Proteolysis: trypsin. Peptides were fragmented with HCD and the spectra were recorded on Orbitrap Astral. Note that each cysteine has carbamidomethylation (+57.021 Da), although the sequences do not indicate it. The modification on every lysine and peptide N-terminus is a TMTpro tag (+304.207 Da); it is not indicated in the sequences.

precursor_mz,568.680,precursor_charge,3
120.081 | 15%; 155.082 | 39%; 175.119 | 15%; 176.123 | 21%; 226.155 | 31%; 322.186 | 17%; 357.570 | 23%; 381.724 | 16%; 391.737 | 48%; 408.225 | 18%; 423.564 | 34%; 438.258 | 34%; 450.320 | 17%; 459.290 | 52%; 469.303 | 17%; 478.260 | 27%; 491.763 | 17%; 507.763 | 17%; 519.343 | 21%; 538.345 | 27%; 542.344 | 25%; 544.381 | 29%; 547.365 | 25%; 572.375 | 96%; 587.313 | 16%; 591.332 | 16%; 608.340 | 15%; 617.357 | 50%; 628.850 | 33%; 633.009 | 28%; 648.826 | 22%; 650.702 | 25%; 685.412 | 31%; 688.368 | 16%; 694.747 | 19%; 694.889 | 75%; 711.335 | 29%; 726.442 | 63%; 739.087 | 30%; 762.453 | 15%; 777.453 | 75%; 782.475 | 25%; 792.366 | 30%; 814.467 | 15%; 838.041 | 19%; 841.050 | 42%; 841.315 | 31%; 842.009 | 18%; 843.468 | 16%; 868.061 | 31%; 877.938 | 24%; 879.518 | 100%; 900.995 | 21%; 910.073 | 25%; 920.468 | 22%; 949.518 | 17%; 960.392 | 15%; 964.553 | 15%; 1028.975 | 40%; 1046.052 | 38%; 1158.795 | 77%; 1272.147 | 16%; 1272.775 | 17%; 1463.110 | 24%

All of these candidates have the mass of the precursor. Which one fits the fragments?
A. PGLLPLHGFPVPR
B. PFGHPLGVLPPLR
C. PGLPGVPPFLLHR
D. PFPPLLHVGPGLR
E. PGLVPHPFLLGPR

C, PGLPGVPPFLLHR.

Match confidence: 0.99
Interpreted peaks: 175.119 = y1; 538.345 = y4; 685.412 = y5; 782.475 = y6; 391.737 = y6++; 879.518 = y7; 459.290 = b2; 572.375 = b3; 726.442 = b5; 544.381 = a3; 120.081 = immonium F